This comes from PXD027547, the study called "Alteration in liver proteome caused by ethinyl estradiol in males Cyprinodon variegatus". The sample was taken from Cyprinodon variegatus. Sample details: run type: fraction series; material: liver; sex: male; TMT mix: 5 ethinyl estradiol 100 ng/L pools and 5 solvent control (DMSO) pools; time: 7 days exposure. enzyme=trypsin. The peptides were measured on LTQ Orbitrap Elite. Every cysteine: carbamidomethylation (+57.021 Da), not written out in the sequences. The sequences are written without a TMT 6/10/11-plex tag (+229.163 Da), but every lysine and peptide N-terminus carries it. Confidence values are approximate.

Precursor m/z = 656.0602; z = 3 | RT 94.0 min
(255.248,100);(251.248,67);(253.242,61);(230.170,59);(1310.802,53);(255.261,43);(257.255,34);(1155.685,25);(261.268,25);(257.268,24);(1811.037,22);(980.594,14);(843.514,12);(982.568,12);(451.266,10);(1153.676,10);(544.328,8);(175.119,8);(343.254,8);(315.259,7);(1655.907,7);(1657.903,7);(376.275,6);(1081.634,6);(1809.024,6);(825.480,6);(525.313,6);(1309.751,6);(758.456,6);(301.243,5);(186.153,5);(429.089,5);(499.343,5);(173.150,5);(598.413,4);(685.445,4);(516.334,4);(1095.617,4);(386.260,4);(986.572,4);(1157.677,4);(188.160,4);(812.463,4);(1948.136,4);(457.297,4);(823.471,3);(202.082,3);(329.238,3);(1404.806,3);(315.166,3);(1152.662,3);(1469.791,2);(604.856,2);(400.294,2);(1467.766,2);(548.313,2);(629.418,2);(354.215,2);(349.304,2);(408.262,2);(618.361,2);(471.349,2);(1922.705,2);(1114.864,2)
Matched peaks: y(1) = 376.275 | y(4) = 980.594 | y(5) = 1095.617 | y(5)++ = 548.313 | y(6)++ = 604.856 | y(7) = 1309.751 | y(10)++ = 812.463 | b(1) = 343.254 | b(2) = 457.297 | b(3) = 544.328 | b(5) = 758.456 | b(7) = 986.572 | a(1) = 315.259 | a(3) = 516.334 | intact tag = 230.170
Assignment: INSITIDSCKK (90%)
Molecular formula: C77[13C]12H155N18[15N]3O25S
Error: +2.6 ppm
Matched intensity: 18%
Bonds covered: 8 of 10
Organism: Cyprinodon variegatus
Neutral mass: 1965.159 Da
Likely interfering peptide: VGLVSTGPPVR (2+), giving y(1) = 175.119 | b(2) = 386.260 | b(3) = 499.343 | y(5) = 525.313 | b(4) = 598.413 | b(5) = 685.445 | b(7) = 843.514 | y(10) = 982.568